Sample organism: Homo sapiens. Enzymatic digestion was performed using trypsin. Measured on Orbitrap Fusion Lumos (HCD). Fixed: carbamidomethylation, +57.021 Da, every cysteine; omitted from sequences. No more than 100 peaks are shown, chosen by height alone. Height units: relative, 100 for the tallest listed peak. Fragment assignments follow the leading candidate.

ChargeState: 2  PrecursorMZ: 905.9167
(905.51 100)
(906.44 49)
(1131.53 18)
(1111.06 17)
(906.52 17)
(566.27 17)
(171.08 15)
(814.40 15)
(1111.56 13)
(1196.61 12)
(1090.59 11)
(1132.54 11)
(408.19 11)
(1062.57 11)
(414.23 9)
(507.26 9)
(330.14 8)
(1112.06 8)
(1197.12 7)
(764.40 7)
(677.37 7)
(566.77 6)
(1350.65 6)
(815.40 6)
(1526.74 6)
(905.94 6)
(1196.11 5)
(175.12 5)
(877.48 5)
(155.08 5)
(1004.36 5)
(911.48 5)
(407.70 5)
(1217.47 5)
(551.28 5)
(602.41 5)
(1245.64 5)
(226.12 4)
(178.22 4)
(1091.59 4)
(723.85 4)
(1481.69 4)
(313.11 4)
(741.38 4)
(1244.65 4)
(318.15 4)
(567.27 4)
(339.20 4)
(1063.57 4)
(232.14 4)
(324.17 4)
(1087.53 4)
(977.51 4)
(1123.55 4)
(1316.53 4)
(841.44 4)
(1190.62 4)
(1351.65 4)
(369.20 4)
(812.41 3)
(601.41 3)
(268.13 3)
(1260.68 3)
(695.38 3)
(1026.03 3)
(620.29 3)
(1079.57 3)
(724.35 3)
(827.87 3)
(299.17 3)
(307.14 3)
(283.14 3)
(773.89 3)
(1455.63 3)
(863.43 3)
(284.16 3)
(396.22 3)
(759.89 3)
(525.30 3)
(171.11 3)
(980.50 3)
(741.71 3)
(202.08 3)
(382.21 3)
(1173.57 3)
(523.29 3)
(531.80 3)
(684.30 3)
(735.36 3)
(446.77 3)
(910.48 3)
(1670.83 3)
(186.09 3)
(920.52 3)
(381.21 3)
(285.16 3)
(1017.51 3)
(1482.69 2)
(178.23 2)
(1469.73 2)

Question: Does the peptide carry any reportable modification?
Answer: No, none to report.

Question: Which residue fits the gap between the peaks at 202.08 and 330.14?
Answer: Subtraction gives 128.06, which matches the residue mass of glutamine (Q) (128.06).

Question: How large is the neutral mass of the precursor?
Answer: 1809.819 Da, obtained as 2 × (m/z − 1.00728).

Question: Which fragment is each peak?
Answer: 408.19 -> y(3); 507.26 -> y(4); 677.37 -> y(6); 764.40 -> y(7); 877.48 -> y(8); 1062.57 -> y(10); 1190.62 -> y(11); 1350.65 -> y(12); 1481.69 -> y(13); 202.08 -> b(2); 330.14 -> b(3); 313.11 -> b(3)-NH3; 1063.57 -> y(10) isotope; 1351.65 -> y(12) isotope; 1482.69 -> y(13) isotope

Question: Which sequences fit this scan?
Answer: SNQMCQGQLSGIVCTK (confidence 0.98)

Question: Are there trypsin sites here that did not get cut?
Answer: Zero.

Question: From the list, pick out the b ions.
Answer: b2 and b3.

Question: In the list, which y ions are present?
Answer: y3, y4, y6, y7, y8, y10, y11, y12 and y13.

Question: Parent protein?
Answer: Fibrillin-1 (FBN1, P35555), residues 191 to 206.